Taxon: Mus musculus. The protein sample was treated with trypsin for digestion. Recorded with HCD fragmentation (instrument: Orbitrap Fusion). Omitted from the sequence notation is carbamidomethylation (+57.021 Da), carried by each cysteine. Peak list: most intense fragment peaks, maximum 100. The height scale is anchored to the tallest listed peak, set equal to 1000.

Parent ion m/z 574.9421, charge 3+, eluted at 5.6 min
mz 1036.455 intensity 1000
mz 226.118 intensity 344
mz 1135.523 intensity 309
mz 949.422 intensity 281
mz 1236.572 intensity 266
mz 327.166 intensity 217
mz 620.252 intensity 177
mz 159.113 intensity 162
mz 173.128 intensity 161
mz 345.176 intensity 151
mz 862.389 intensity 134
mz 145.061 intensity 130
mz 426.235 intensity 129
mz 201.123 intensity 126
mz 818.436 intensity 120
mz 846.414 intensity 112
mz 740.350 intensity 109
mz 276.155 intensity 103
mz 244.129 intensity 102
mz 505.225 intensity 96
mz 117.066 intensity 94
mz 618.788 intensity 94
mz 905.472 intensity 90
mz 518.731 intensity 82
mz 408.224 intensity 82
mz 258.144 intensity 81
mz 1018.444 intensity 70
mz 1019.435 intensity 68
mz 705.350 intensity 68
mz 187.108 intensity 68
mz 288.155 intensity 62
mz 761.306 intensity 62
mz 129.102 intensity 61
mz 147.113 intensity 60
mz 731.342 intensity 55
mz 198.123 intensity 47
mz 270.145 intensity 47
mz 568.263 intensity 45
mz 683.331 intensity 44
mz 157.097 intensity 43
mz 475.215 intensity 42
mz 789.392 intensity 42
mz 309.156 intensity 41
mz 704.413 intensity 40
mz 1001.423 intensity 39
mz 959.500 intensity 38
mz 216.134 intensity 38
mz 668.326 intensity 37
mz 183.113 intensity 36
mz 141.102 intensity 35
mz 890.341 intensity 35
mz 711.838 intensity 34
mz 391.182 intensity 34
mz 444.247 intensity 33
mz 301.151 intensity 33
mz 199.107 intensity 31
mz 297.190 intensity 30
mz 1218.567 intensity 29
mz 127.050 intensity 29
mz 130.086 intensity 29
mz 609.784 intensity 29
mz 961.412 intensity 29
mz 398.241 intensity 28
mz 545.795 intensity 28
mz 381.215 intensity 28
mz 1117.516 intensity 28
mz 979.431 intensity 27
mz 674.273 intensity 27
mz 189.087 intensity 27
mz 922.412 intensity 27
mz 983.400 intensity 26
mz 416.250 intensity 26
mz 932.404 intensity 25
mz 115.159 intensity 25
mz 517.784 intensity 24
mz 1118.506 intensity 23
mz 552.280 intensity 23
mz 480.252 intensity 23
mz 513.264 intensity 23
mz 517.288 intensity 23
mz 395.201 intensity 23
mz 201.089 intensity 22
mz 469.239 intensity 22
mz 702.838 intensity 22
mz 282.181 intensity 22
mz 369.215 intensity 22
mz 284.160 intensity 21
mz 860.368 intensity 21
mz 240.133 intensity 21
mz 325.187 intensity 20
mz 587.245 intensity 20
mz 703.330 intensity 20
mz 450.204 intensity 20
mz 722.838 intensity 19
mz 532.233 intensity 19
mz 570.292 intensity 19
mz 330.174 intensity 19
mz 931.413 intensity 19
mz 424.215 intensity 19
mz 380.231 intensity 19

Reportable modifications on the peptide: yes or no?
The answer is yes: a diglycine remnant of ubiquitin on K11.

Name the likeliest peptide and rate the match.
{"GSVGSVTVSSK[GG]DNDEK": "secure"}

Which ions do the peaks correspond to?
ion	m/z
y1	147.113
y2	276.155
y3	391.182
y4	505.225
y5	620.252
y6	862.389
y7	949.422
y7(2+)	475.215
y8	1036.455
y8(2+)	518.731
y9	1135.523
y9(2+)	568.263
y10	1236.572
y10(2+)	618.788
y11(2+)	668.326
y12(2+)	711.838
y13(2+)	740.350
b2	145.061
b3	244.129
b4	301.151
y1-H2O	129.102
y1-NH3	130.086
y2-H2O	258.144
y7-H2O	931.413
y7-NH3	932.404
y8-H2O	1018.444
y8-NH3	1019.435
y9-H2O	1117.516
y9-NH3	1118.506
y10-H2O	1218.567
y10-H2O(2+)	609.784
y12-H2O(2+)	702.838
y12-NH3(2+)	703.330
y13-H2O(2+)	731.342
b2-H2O	127.050
b3-H2O	226.118
b6-H2O	469.239
b7-H2O	570.292
a2	117.066
a3	216.134
internal VG	157.097
internal SV-CO	159.113
internal VT-CO	173.128
internal VT-H2O	183.113
internal SV	187.108
internal VT	201.123
internal SVT-H2O	270.145
internal SVT	288.155
internal GSVT	345.176
internal SSK[GG]D	532.233
internal K[GG]DND	587.245

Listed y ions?
y1, y2, y3, y4, y5, y6, y7, y8, y9, y10, y11, y12 and y13.

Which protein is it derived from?
Protein EFR3 homolog A (Efr3a, Q8BG67), residues 359 to 374.